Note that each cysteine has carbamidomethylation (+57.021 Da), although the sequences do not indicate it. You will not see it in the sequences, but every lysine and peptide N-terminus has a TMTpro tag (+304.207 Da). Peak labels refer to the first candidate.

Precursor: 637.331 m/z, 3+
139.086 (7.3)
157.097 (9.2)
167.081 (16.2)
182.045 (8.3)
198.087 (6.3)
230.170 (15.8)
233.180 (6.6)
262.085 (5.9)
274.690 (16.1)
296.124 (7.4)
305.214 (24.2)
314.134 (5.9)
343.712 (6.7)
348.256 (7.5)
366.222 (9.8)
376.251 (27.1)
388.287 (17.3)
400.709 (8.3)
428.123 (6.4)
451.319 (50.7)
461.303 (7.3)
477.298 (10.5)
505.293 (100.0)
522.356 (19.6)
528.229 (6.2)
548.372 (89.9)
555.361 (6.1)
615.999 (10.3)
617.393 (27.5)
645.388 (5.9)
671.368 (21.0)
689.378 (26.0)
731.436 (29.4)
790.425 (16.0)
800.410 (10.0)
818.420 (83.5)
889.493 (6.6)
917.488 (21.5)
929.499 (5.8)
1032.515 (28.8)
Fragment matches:
- 451.319: y1
- 548.372: y2
- 274.690: y2^2
- 617.393: y3
- 731.436: y4
- 366.222: y4^2
- 376.251: b1
- 505.293: b2
- 689.378: b4
- 818.420: b5
- 917.488: b6
- 1032.515: b7
- 929.499: y6-CH4SO
- 671.368: b4-H2O
- 800.410: b5-H2O
- 348.256: a1
- 477.298: a2
- 790.425: a5
- 889.493: a6
- 615.999: p-CH4SO^3
- 139.086: S[Dehydrated]P-CO internal
- 167.081: S[Dehydrated]P internal
- 262.085: M[Oxidation]N internal
- 296.124: EPS-H2O internal
- 314.134: EPS internal
- 528.229: PSEVD internal
- 305.214: cleaved tag
Matches:
  AEPSEVDM[Oxidation]NS[Dehydrated]PK 0.90
Mods: oxidation on M8 and dehydration on S10 | Molecular formula: C69[13C]14H134N16[15N]4O28S | Cleavages seen: 10 of 11 | Protein match: Nucleolar RNA helicase 2 (DDX21, Q9NR30) | Location: 62-73

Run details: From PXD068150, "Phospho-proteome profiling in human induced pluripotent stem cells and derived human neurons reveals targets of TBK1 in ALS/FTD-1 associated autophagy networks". The specimen is from Homo sapiens. Sample details: method: TMTpro 18-plex, Orbitrap HCD MS2. The peptides result from digestion with trypsin. Ion dissociation was performed by HCD.